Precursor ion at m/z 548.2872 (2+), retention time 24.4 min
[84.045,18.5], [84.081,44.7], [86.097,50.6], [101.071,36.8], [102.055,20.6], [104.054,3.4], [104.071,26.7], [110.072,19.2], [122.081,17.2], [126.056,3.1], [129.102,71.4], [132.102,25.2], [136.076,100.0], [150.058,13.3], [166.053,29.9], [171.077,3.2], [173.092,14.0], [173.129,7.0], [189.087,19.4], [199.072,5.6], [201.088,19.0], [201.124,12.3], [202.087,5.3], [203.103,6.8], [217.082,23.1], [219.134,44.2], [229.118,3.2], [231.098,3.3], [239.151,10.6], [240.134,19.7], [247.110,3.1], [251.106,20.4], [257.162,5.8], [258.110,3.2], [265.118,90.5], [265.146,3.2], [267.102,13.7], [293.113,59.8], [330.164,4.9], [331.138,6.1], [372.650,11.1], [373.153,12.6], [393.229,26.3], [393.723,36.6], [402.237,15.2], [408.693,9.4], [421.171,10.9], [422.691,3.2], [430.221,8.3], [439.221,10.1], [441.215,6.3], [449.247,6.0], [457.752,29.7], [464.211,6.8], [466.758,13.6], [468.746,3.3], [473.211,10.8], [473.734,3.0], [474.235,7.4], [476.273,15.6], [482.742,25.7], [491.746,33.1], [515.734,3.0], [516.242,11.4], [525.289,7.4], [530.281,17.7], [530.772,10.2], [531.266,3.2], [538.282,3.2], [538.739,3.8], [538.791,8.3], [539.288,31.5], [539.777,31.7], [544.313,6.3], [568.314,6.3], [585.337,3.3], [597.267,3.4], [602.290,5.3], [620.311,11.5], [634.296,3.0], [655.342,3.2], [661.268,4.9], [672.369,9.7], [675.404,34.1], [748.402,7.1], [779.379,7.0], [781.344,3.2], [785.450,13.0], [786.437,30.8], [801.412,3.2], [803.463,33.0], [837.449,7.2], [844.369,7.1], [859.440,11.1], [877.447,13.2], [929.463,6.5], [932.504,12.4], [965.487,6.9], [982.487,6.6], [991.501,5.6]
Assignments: y1 132.102 | y2 219.134 | y4 476.273 | y6 675.404 | y7 803.463 | y7^2 402.237 | y8 932.504 | y8^2 466.758 | b2 293.113 | b3 421.171 | b5 620.311 | b6 748.402 | b7 877.447 | b7^2 439.221 | b8^2 482.742 | y2-H2O 201.124 | y3-H2O 330.164 | y5-NH3 530.281 | y7-H2O 785.450 | y7-NH3 786.437 | y7-H2O^2 393.229 | y7-NH3^2 393.723 | y8-H2O^2 457.752 | b5-H2O 602.290 | b7-H2O 859.440 | b7-H2O^2 430.221 | b8-H2O^2 473.734 | a2 265.118 | precursor-H2O^2 539.288 | precursor-NH3^2 539.777 | int. ES-CO 189.087 | int. ES-H2O 199.072 | int. ES 217.082 | int. QK 257.162 | int. EQ 258.110 | imm(E-H2O) 84.045 | imm(K-NH3) 84.081 | imm(L/I) 86.097 | imm(Q) 101.071 | imm(E) 102.055 | imm(Y) 136.076
Matches: {"YEQKAKESL": "almost certain"}
Modified residues: none
Theoretical neutral mass: 1094.5608 Da
Share of listed intensity explained: 64%
Bond coverage: 7 of 8
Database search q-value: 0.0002
Protein match: TRAF3-interacting JNK-activating modulator (TRAF3IP3, Q9Y228)
Residues: 279-287
Taxon: Homo sapiens

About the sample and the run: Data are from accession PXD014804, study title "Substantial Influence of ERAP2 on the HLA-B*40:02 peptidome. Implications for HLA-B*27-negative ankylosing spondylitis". Species of origin: Homo sapiens. The study asks how the aminopeptidase ERAP2 shapes the peptide repertoire presented by HLA-B*40:02, an MHC class I allele linked to ankylosing spondylitis. HLA-B*40:02-bound peptides from wild-type and CRISPR ERAP2-knockout C1R-B*40:02 transfectant cells were compared by label-free quantitative LC-MS/MS, with three independent preparations per cell line. Sample details: strain: HMy2.C1R transfected with HLA-B*40:02; material: B lymphoblastoid cells; extract: HLA class I-bound peptides (W6/32 immunoaffinity, acid elution). Protease digestion: not performed. Fragmentation by HCD; spectra measured on Q Exactive.